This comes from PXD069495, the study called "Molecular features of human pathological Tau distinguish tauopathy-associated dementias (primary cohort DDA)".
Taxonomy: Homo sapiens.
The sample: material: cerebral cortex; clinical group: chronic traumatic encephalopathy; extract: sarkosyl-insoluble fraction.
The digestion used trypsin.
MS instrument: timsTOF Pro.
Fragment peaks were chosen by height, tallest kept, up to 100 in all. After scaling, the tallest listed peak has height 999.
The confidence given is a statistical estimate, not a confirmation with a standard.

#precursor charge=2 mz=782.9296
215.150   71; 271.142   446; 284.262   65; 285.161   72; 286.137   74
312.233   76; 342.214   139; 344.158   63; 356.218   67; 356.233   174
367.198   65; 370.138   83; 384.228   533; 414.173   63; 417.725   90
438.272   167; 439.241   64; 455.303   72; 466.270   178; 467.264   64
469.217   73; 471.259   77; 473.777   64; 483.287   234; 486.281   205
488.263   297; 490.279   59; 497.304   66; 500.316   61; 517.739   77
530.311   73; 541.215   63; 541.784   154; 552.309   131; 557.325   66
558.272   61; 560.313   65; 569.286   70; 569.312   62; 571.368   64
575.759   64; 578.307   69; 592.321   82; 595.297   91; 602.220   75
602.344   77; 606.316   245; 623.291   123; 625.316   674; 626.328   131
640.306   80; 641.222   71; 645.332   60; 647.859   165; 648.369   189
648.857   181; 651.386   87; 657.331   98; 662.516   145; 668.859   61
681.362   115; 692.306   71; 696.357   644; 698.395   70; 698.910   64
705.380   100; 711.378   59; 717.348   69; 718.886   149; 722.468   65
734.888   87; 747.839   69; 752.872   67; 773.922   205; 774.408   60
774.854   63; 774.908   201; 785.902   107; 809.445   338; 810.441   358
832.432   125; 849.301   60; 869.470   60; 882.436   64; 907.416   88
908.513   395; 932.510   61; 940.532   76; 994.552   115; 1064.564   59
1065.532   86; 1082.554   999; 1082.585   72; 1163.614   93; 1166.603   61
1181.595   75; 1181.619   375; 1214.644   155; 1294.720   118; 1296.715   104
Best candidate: GNVLVC[Propionamide]VLAHHFGK
Estimated confidence: confident, 99%
Competing matches: nothing close
Formula: C71H113N21O17S | Monoisotopic mass: 1563.8344 Da | Mass error: +6.5 ppm | Intensity explained: 49% | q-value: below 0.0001 | From protein: Hemoglobin subunit beta (HBB, P68871) | Position in protein: 108-121 | Precursor neutral mass: 1563.845 Da | Residues the ladder does not order: G1-V3, G13-K14
Peak assignments:
271.142 b3+
356.233 a4+
367.198 b4-NH3+
384.228 b4+
466.270 b5-NH3+
483.287 b5+
488.263 y4+
541.784 y9++
625.316 y5+
640.306 b6-NH3+
647.859 y11++
657.331 b6+
681.362 b12++
696.357 y6+
773.922 p-H2O++
774.408 p-NH3++
809.445 y7+
908.513 y8+
940.532 b9+
1065.532 y9-NH3+
1082.554 y9+
1181.619 y10+
1214.644 b11+
1294.720 y11+